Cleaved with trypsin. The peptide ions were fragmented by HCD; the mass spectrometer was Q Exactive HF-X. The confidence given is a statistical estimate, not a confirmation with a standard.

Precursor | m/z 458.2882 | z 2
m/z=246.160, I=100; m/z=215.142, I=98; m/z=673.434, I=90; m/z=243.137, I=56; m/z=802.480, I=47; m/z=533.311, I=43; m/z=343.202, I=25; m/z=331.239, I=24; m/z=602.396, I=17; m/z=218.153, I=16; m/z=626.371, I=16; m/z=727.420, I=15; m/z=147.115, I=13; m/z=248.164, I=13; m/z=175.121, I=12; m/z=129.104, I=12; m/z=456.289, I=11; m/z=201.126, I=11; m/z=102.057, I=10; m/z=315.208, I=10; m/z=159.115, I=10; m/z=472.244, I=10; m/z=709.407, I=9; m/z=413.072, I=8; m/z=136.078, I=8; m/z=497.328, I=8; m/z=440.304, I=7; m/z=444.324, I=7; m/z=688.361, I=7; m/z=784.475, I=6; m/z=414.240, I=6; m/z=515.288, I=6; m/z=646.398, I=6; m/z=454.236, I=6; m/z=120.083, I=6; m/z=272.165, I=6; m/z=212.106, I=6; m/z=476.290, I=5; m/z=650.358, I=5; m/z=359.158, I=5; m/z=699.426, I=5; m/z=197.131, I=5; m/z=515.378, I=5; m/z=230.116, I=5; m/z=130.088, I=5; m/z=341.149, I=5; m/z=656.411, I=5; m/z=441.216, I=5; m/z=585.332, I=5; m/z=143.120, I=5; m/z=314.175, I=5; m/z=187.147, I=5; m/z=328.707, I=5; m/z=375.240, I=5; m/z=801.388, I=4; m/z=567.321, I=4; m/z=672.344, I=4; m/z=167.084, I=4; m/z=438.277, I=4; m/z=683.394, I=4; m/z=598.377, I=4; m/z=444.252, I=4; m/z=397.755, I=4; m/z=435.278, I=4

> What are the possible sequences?
IEASAIIAK (good, 90%)

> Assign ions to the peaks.
m/z 102.057: immonium E
m/z 129.104: y1-H2O
m/z 130.088: y1-NH3
m/z 147.115: y1
m/z 201.126: y2-NH3
m/z 212.106: internal-ASA-H2O
m/z 215.142: a2
m/z 218.153: y2
m/z 230.116: internal-ASA
m/z 243.137: b2
m/z 272.165: internal-SAI
m/z 314.175: b3
m/z 328.707: y7-NH3^2
m/z 331.239: y3
m/z 343.202: internal-ASAI
m/z 359.158: internal-EASA
m/z 444.252: a5
m/z 444.324: y4
m/z 454.236: b5-H2O
m/z 472.244: b5
m/z 567.321: b6-H2O
m/z 585.332: b6
m/z 602.396: y6
m/z 656.411: y7-NH3
m/z 673.434: y7
m/z 784.475: y8-H2O
m/z 802.480: y8
Probably co-isolated: RVALGETIGTTVR, charge 3, m/z 458.27; its peaks: y1 175.121, y3 375.240, b4 440.304, y4 476.290, b5 497.328, y5 533.311, b6 626.371, y6 646.398, b7 727.420